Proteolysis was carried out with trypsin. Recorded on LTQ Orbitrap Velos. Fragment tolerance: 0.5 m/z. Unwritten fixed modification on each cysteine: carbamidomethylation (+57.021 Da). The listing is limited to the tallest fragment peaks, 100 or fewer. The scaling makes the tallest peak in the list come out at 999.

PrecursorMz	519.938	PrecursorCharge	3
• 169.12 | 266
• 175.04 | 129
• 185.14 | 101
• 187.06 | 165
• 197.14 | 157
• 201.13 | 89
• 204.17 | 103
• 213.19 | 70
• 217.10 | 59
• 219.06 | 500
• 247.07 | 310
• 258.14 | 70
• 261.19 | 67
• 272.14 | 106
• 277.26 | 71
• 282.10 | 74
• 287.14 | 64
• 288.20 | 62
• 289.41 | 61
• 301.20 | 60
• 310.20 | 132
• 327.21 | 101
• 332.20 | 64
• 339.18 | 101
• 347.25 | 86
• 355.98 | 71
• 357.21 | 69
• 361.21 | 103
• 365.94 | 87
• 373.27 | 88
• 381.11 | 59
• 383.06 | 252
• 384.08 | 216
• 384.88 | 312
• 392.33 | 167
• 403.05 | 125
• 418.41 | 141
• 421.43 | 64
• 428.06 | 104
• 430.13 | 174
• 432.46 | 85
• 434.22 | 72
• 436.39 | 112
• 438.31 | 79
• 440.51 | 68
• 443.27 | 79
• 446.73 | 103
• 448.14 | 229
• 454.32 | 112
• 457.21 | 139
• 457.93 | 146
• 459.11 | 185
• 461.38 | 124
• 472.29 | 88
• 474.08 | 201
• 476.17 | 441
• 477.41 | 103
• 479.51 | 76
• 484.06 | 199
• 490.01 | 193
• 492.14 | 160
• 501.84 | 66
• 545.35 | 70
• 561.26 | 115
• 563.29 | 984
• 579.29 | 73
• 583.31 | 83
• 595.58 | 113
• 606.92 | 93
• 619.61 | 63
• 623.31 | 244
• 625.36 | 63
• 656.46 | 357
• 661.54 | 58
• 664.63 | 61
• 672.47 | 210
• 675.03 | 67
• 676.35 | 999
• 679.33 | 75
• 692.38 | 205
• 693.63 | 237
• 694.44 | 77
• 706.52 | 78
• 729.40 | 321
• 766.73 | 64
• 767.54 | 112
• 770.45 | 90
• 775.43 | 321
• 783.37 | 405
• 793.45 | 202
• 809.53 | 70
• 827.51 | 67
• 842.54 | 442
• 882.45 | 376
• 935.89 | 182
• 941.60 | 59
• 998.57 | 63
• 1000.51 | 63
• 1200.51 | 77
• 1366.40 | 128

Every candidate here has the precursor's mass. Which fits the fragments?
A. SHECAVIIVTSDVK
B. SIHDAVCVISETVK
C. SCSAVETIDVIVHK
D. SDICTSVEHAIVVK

B: SIHDAVCVISETVK. b and y ions matched to peaks: 5 for A, 17 for B, 4 for C and 7 for D.

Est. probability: 99%
Peak labels:
- 347.25: y3 +TVK
- 476.17: y4 +E
- 563.29: y5 +S
- 282.10: y5(2+)
- 676.35: y6 +I
- 775.43: y7 +V
- 679.33: y12(2+)
- 201.13: b2 +SI
- 623.31: b6
- 783.37: b7 +C
- 392.33: b7(2+)
- 882.45: b8 +V
- 706.52: b13(2+)
- 545.35: y5-18
- 310.20: a3